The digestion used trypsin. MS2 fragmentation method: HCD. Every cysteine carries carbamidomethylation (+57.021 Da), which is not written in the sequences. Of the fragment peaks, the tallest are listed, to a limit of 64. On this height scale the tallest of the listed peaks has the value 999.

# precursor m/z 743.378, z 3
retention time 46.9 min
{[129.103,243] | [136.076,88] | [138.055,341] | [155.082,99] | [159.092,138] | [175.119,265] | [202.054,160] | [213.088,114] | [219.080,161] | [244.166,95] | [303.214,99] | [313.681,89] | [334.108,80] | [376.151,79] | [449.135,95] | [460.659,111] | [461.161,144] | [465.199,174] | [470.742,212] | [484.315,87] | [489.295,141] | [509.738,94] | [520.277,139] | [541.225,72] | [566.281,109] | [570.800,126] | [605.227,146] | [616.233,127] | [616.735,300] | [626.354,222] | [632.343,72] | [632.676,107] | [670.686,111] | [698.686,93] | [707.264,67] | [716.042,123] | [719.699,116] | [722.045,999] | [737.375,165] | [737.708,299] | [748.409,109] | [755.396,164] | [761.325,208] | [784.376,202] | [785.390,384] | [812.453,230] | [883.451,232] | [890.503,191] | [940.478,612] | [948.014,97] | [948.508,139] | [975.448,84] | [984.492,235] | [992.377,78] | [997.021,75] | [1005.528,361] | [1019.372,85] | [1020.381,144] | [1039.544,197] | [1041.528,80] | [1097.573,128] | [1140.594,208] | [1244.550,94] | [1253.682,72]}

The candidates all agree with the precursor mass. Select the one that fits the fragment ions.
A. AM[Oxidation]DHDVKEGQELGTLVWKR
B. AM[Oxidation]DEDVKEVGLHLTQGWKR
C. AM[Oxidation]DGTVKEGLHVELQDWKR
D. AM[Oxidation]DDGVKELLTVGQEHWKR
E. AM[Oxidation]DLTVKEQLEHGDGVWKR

Chosen: D (AM[Oxidation]DDGVKELLTVGQEHWKR).

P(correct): 99%
Fragment matches: 155.082 -> b2-CH4SO, 159.092 -> W immonium, 175.119 -> y1, 219.080 -> b2, 303.214 -> y2, 313.681 -> y4²⁺, 334.108 -> b3, 449.135 -> b4, 470.742 -> y7²⁺, 484.315 -> internal-KELL, 489.295 -> y3, 520.277 -> y8²⁺, 541.225 -> b6-CH4SO, 570.800 -> y9²⁺, 605.227 -> b6, 626.354 -> y4, 632.343 -> y16³⁺, 632.676 -> y16³⁺ M+1, 670.686 -> y17³⁺, 719.699 -> y18³⁺, 722.045 -> prec-CH4SO³⁺, 737.375 -> b14²⁺, 737.708 -> prec-NH3³⁺, 748.409 -> y12²⁺, 755.396 -> y5, 812.453 -> y13²⁺, 883.451 -> y6, 890.503 -> y15²⁺, 940.478 -> y7, 948.014 -> y16²⁺, 948.508 -> y16²⁺ M+1, 975.448 -> b9, 997.021 -> y17-NH3²⁺, 1005.528 -> y17²⁺, 1039.544 -> y8, 1140.594 -> y9, 1253.682 -> y10